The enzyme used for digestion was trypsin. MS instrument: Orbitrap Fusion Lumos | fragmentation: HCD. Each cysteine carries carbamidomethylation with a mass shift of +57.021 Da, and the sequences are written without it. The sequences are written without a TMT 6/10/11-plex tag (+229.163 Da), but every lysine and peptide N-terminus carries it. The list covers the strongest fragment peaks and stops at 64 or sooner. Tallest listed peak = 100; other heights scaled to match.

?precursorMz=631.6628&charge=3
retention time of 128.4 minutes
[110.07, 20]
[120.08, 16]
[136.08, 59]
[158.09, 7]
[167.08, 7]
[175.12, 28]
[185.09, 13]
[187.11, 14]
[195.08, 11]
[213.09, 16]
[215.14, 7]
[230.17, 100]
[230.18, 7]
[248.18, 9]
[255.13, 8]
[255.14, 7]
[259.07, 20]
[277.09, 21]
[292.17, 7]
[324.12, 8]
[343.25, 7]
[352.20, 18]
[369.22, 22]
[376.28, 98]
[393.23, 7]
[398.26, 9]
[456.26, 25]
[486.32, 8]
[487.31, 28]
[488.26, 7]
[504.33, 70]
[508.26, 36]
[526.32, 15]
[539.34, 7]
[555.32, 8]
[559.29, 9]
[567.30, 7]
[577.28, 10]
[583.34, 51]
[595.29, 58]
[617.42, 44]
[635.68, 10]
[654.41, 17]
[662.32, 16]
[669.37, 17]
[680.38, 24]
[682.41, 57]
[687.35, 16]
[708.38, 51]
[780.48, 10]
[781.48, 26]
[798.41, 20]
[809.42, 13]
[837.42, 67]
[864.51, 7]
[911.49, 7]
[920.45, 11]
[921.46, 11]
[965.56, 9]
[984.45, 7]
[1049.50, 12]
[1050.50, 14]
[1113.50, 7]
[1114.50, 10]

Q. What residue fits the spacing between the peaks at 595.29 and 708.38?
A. Observed difference: 113.09. Matching residue: leucine or isoleucine (L/I). Residue mass: 113.08.

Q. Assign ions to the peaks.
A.
ion	m/z
y(1) +K	376.28
y(2) +Q	504.33
y(3) +L	617.42
y(4) +Y	780.48
b(1) +Y	393.23
b(2) +D	508.26
b(3) +S	595.29
b(4) +L	708.38
b(5) +E	837.42
b(6) +M(+15.99)	984.45
b(7) +E	1113.50
y(2)-H2O	486.32
y(2)-NH3	487.31
b(3)-H2O	577.28
b(6)-CH4SO	920.45
b(7)-CH4SO	1049.50
a(3)	567.30
a(4)	680.38
a(5)	809.42
int EM(+15.99)-H2O	259.07
int EM(+15.99)	277.09
imm Y	136.08
cleaved tag	230.17
b(6)-CH4SO isotope	921.46
b(7)-CH4SO isotope	1050.50
b(7) isotope	1114.50

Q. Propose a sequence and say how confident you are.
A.
  YDSLEM(+15.99)EYLQK	firm, 99%

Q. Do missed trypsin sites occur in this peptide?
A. Zero.